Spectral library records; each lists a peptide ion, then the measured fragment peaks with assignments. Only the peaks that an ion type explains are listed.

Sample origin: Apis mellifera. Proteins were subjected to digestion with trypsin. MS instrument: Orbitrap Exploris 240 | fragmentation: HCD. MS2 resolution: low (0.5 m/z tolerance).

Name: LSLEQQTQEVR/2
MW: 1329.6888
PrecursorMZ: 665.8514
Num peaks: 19
157.2 19 y1-H2O+
173.2 100 a2+
175.2 77 y1+
183.2 25 b2-H2O+
201.2 90 b2+
274.2 53 y2+
296.2 64 b3-H2O+
314.3 20 b3+
386.3 16 y3-NH3+
403.2 33 y3+
443.3 16 b4+
531.4 32 y4+
632.4 57 y5+
743.5 24 y6-NH3+
760.5 50 y6+
888.6 58 y7+
1000.6 29 y8-NH3+
1001.5 22 y8-NH3+ isotope
1017.6 33 y8+
Confidence: 0.99

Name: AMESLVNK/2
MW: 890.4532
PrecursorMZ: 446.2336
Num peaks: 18
104.2 57 imm(M)
129.2 56 y1-H2O+
147.2 41 y1+
175.2 100 a2+
185.2 9 b2-H2O+
203.2 17 b2+
243.2 15 y2-H2O+
261.2 53 y2+
343.2 6 y3-NH3+
360.2 26 y3+
361.2 6 y3+ isotope
473.4 6 y4+
560.4 16 y5+
561.4 5 y5+ isotope
631.4 26 b6+
632.4 10 b6+ isotope
689.4 13 y6+
690.4 7 y6+ isotope
Confidence: 0.99

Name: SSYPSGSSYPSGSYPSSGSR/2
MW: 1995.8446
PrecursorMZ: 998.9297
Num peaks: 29
301.3 5 y3-H2O+
319.3 3 y3+
320.2 7 b3-H2O+
338.2 2 b3+
389.2 3 y4-NH3+
406.2 4 y4+
551.3 10 a6+
561.3 12 b6-H2O+
562.2 3 b6-H2O+ isotope
573.3 5 y6-NH3+
590.4 29 y6+
591.3 6 y6+ isotope
753.5 9 b8+ or y7+
840.5 4 y8+
897.6 8 y9+
984.5 8 y10+
985.5 3 y10+ isotope
1063.6 6 y11-H2O+
1081.6 100 y11+
1082.6 41 y11+ isotope
1244.7 15 y12+ or b13+
1331.7 14 y13+
1332.8 8 y13+ isotope
1418.8 7 y14+
1419.8 3 y14+ isotope
1475.8 10 y15+
1562.9 9 y16+
1659.9 12 y17+
1660.9 8 y17+ isotope
Confidence: 0.99

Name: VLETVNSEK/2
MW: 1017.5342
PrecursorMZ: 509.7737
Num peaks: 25
129.2 14 y1-H2O+
147.2 12 y1+
185.2 100 a2+
195.2 11 b2-H2O+
213.2 33 b2+
230.2 35 y4-H2O++
258.2 5 y2-H2O+
276.2 7 y2+
345.3 3 y3-H2O+
363.2 16 y3+
443.3 3 b4+
460.3 10 y4-NH3+ or y8++
477.3 23 y4+
478.3 6 y4+ isotope
542.4 9 b5+
576.4 10 y5+
577.3 4 y5+ isotope
677.4 42 y6+
678.4 9 y6+ isotope
788.4 13 y7-H2O+
806.5 44 y7+
807.4 18 y7+ isotope
901.5 4 y8-H2O+
919.6 13 y8+
920.6 6 y8+ isotope
Confidence: 0.99

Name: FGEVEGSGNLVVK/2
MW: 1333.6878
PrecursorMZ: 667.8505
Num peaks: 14
129.2 48 y1-H2O+
147.2 75 y1+
177.2 35 a2+
187.2 59 b2-H2O+
205.2 100 b2+
228.2 74 y2-H2O+
246.2 33 y2+
306.2 26 a3+
334.2 91 b3+
345.3 22 y3+
405.3 22 a4+
458.3 18 y4+
773.5 31 y8+
902.5 22 y9+
Confidence: 0.99